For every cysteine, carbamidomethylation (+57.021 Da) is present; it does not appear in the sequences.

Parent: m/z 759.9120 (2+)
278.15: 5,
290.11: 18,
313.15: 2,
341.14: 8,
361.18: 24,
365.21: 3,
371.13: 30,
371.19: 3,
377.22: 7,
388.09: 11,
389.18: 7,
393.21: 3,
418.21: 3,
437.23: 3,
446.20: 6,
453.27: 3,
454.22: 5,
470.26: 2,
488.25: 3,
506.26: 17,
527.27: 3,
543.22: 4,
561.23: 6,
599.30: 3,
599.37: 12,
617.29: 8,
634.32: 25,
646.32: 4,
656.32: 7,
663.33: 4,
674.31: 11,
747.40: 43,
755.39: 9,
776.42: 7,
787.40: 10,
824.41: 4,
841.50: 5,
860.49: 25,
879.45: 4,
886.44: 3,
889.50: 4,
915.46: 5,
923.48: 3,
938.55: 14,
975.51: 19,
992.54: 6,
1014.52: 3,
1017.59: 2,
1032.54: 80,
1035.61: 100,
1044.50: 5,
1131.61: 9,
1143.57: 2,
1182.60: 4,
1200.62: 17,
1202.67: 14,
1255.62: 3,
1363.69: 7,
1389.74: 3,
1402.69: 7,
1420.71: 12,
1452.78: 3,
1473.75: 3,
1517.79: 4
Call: [-17.0265]-QVCIPPELPELLK
Est. probability: 0.90
Modifications: cyclisation to pyroglutamate on the N-terminus; Chemical formula: C70H115N15O20S; Precursor mass error: -4.5 ppm; Matched intensity: 25%; Backbone bonds with an ion: 5 of 12; Source protein: Ropporin-1 (Ropn1, Q9ESG2); Residues: 7-19; Stretches of unproven order: Q1-C3, E7-L8, P9-K13
Peaks accounted for:
371.13,b3
437.23,int. IPPE
453.27,int. LPEL
599.37,y5
663.33,int. PPELPE
841.50,y7
938.55,y8
1017.59,y9-H2O
1035.61,y9

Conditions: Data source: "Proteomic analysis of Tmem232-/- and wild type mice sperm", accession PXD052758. The sample was sourced from Mus musculus. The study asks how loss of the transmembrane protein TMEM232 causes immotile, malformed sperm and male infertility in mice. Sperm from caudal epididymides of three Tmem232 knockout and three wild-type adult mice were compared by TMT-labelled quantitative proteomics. The sample: material: sperm from caudal epididymis; time: 8 weeks old; multiplexed genotypes: Tmem232 knockout and wild type. The protein sample was treated with trypsin for digestion. Data acquired on timsTOF Pro. Multiply charged fragments may be listed at their singly charged m/z, since the data were charge-deconvoluted.